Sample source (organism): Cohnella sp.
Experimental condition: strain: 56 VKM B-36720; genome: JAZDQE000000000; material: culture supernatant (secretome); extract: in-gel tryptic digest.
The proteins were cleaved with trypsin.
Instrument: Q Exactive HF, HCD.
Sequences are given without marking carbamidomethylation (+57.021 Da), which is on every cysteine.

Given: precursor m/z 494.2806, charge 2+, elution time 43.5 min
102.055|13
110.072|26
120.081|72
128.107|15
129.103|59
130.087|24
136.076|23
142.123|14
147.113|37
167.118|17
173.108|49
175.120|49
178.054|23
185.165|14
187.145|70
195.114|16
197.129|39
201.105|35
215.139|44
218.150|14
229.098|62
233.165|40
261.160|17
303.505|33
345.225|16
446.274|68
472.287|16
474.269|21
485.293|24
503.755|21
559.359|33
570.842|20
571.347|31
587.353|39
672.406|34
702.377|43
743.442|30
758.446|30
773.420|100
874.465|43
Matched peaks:
- y(1), 175.120
- y(3), 345.225
- y(4), 474.269
- y(5), 587.353
- y(6), 702.377
- y(7), 773.420
- y(8), 874.465
- b(2), 215.139
- b(2)-H2O, 197.129
- a(2), 187.145
- Imm-E, 102.055
Suggested sequence: LTADIEGIR, 99%
Calculated mass: 986.5397 Da
From protein: ABC transporter ATP-binding protein (KB449_11320, A0ABT6TFD6)
Location: 119-127